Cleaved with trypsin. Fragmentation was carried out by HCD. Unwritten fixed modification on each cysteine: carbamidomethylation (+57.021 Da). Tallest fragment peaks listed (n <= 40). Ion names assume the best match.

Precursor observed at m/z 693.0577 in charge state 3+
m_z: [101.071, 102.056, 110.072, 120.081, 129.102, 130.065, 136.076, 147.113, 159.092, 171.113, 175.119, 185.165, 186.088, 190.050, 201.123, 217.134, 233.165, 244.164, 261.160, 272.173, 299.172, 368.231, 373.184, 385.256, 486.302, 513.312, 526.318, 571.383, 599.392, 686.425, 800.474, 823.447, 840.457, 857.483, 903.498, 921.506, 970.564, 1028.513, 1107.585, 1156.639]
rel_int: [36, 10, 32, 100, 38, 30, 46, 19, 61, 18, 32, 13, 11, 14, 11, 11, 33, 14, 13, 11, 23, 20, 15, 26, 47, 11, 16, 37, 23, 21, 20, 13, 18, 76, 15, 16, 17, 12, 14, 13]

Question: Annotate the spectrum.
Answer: 101.071 is imm(Q), 110.072 is imm(H), 159.092 is imm(W), 171.113 is b2, 175.119 is y1, 186.088 is internal-GQ, 201.123 is internal-SI, 299.172 is b3, 368.231 is y3-NH3, 373.184 is internal-SVW, 385.256 is y3, 486.302 is y4, 599.392 is y5, 686.425 is y6, 800.474 is y7, 840.457 is y15^2+, 857.483 is y8, 903.498 is b9-H2O, 921.506 is b9, 970.564 is y9, 1107.585 is b10, 1156.639 is y10

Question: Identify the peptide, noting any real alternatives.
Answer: LGQVSIHSVWLGNSITPLR
Confidence: 99%

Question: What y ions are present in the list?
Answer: y1, y3, y4, y5, y6, y7, y8, y9, y10 and y15.

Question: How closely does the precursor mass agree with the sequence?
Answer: By calculation the m/z is 693.0566, which means an error of +1.6 ppm.

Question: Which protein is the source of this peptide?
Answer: Huntingtin (HTT, P42858), residues 2614 to 2632.

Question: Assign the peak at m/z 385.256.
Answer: m/z 385.256 is identified as y3, representing the last 3 residues (PLR), charge 1+.